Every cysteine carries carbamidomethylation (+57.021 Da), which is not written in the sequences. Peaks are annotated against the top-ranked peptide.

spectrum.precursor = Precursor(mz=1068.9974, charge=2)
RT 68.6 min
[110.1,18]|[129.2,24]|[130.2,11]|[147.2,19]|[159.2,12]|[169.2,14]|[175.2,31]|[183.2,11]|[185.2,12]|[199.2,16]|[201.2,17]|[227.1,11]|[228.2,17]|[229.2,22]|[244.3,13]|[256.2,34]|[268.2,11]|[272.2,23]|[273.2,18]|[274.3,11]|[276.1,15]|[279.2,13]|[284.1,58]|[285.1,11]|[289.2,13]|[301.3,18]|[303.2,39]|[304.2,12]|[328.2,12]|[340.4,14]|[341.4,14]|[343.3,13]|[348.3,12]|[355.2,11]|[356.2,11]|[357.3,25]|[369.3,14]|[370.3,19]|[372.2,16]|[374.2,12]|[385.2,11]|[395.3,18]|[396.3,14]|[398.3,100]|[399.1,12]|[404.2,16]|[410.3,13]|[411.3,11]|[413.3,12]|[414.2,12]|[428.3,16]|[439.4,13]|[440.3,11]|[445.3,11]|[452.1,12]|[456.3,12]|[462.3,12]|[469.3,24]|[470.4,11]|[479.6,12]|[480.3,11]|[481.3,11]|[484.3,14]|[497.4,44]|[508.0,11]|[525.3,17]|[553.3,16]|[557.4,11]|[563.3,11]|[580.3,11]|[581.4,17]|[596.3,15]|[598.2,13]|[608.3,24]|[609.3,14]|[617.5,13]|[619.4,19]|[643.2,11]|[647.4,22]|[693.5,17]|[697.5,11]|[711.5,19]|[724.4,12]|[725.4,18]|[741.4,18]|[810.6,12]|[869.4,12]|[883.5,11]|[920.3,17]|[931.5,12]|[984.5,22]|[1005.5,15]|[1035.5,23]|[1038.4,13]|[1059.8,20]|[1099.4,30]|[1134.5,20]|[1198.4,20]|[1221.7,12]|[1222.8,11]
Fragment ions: 175.2 [y1 +R], 289.2 [y3 +GG], 711.5 [y7], 883.5 [y9 +GD], 984.5 [y10 +T], 1099.4 [y11 +D], 1198.4 [y12 +V], 229.2 [b2 +VE], 725.4 [b6], 608.3 [b5-H2O], 201.2 [a2], 484.3 [a4], 159.2 [Imm-W]
Candidate: VEPWNVTLVDTGDSSM(ox)TGGR (90%)
Monoisotopic mass: 2135.9793 Da; Error: +0.4 ppm; Share of listed intensity explained: 15%; Cleavages seen: 9 of 19; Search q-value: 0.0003

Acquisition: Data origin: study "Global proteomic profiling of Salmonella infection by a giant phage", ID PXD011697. Sample source (organism): Salmonella phage SPN3US. The sample: material: cells; medium: M9CA medium with glucose. For digestion, trypsin was used. Instrument for these spectra: Orbitrap Fusion Lumos. Fragment masses are of low resolution, good to about 0.5 m/z.